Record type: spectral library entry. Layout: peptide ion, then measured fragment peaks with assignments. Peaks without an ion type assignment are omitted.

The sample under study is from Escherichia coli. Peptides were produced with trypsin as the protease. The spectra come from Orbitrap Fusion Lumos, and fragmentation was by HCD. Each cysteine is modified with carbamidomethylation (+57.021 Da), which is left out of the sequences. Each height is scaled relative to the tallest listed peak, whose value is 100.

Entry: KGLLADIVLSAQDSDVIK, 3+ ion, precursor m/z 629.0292
1081.665 | 7.1% = b11
1075.566 | 26.0% = y10
1057.556 | 2.8% = y10-H2O
1010.628 | 12.1% = b10
992.617 | 12.2% = b10-H2O
962.482 | 74.4% = y9
945.461 | 5.8% = y9-NH3
944.471 | 4.4% = y9-H2O
923.596 | 34.0% = b9
875.450 | 37.8% = y8
870.488 | 5.9% = b17(2+)+i
869.986 | 4.6% = b17(2+)
813.946 | 6.1% = b16(2+)+i
813.445 | 5.2% = b16(2+)
810.511 | 100.0% = b8
804.413 | 54.1% = y7
787.387 | 13.0% = y7-NH3
786.402 | 4.5% = y7-H2O
782.516 | 3.0% = a8
763.910 | 4.5% = b15(2+)
711.443 | 57.7% = b7
676.354 | 38.7% = y6
662.880 | 2.6% = b13(2+)
623.025 | 15.2% = parent-H2O(3+)
605.366 | 2.9% = b12(2+)
598.358 | 13.8% = b6
561.326 | 12.2% = y5
541.337 | 2.5% = b11(2+)
538.287 | 16.7% = y10(2+)
532.331 | 19.9% = b11-H2O(2+)
505.818 | 16.7% = b10(2+)
496.813 | 18.4% = b10-H2O(2+)
483.331 | 3.4% = b5
481.745 | 15.1% = y9(2+)
474.294 | 3.3% = y4
462.302 | 15.8% = b9(2+)
438.229 | 10.4% = y8(2+)
412.293 | 3.1% = b4
405.759 | 14.4% = b8(2+)
402.710 | 9.1% = y7(2+)
393.705 | 4.5% = y7-H2O(2+)
359.267 | 3.7% = y3
356.225 | 3.0% = b7(2+)
300.156 | 2.4% = internal-LAD
287.136 | 2.7% = internal-SAQ
260.198 | 8.8% = y2
213.160 | 2.7% = internal-IV
201.124 | 3.2% = internal-LS
200.103 | 3.1% = internal-AQ
183.113 | 4.2% = internal-LS-H2O
159.077 | 3.8% = internal-SA
How sure: near certain, 99%